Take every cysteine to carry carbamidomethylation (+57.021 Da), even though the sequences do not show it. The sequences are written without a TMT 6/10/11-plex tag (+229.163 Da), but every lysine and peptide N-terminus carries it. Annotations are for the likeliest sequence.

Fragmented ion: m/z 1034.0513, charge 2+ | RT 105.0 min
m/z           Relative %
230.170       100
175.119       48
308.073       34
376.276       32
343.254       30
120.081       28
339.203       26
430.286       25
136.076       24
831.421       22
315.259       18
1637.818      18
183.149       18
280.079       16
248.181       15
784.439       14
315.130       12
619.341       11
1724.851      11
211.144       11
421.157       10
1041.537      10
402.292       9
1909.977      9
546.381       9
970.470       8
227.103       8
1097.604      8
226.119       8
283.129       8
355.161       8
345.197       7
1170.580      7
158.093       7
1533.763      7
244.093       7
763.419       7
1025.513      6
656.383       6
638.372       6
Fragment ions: [(175.119, "y1 +R"), (1041.537, "y9"), (1170.580, "y10 +E"), (1637.818, "y14"), (1724.851, "y15 +S"), (343.254, "b1 +L"), (430.286, "b2 +S"), (656.383, "b4 +PE"), (784.439, "b5 +Q"), (1097.604, "b8 +IEA"), (158.093, "y1-17"), (638.372, "b4-18"), (315.259, "a1"), (402.292, "a2"), (227.103, "int PE"), (355.161, "int PEQ"), (120.081, "imm(F)"), (136.076, "imm(Y)"), (230.170, "tag ion")]
Suggested sequence: LSPEQIEAVATYVFDR
Reliability: 99%
Molecular formula: C91[13C]4H148N21[15N]O29
Monoisotopic mass: 2066.0887 Da
Share of listed intensity explained: 58%
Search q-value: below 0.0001
Measured neutral mass: 2066.088 Da
Order not fixed by the main ion series: P3-E4, V9-D15

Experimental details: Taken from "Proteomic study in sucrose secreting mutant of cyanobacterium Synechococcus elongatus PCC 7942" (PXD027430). The sample originates from Synechococcus elongatus PCC 7942 = FACHB-805. Sample details: strain: PCC 7942. The enzyme used for digestion was trypsin. Measured on Q Exactive HF.